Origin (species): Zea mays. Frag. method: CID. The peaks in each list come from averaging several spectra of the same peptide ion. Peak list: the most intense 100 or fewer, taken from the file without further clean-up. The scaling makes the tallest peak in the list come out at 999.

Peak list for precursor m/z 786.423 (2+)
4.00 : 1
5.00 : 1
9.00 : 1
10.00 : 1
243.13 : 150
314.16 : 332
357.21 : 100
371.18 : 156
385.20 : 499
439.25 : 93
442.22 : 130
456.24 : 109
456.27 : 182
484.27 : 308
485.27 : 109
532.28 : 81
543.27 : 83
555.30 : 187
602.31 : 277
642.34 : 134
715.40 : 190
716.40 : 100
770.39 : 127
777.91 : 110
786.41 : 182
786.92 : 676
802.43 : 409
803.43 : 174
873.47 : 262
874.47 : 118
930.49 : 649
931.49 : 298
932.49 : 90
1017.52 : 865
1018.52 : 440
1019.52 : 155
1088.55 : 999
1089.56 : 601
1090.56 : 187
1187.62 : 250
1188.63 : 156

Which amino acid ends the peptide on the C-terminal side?
Arginine, R.

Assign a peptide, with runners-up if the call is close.
LEAAVASGASLASTAPR
Probability: 99%

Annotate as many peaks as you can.
602.31: y6
715.40: y7
802.43: y8
873.47: y9
930.49: y10
1017.52: y11
1088.55: y12
1187.62: y13
243.13: b2
314.16: b3
385.20: b4
484.27: b5
555.30: b6
642.34: b7
770.39: b9
357.21: a4
456.27: a5
786.41: p²⁺
371.18: int(EAAV)
485.27: b5 iso1
716.40: y7 iso1
803.43: y8 iso1
874.47: y9 iso1
931.49: y10 iso1
932.49: y10 iso2
1018.52: y11 iso1
1019.52: y11 iso2
1089.56: y12 iso1
1090.56: y12 iso2
1188.63: y13 iso1

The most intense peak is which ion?
The identity of the m/z 1088.55 peak is y12: the last 12 residues (ASGASLASTAPR), charge 1+.